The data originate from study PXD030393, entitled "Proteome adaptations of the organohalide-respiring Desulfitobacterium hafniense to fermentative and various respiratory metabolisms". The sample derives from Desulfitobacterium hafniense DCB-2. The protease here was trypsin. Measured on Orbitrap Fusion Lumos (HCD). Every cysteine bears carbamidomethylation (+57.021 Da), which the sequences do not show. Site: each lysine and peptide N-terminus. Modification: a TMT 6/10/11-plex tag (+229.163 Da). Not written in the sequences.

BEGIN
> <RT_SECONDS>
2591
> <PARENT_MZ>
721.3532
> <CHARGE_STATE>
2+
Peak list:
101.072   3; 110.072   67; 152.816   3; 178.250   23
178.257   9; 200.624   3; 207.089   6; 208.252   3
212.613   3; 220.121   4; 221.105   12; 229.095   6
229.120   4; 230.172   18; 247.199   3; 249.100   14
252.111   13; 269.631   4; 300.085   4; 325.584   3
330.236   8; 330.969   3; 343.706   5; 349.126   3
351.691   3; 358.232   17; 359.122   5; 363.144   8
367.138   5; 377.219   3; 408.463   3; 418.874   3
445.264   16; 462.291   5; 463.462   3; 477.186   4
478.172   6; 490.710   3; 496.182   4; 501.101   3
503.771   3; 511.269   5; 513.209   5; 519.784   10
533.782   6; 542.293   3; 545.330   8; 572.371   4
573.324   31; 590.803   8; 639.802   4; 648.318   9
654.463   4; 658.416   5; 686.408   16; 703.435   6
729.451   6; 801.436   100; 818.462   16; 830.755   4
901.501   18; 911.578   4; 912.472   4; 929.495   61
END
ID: QSQLDQHNNE (99%)
PTMs: only the fixed ones; Error: +8.5 ppm; Matched intensity: 65%; Backbone bonds with an ion: 8 of 9; Protein match: Transcriptional regulator, HxlR family (Dhaf_1607, B8FPD1); Location: 104-113; Stretches of unproven order: N9-E10
Identified fragments:
  101.072 imm. Q
  110.072 imm. H
  229.095 NN internal
  229.120 LD internal
  230.172 intact tag
  252.111 HN internal
  330.236 a1
  358.232 b1
  359.122 y3-NH3
  445.264 b2
  490.710 y8-NH3++
  496.182 y4-NH3
  513.209 y4
  533.782 b7++
  545.330 a3
  573.324 b3
  590.803 b8++
  658.416 a4
  686.408 b4
  801.436 b5
  901.501 a6
  912.472 b6-NH3
  929.495 b6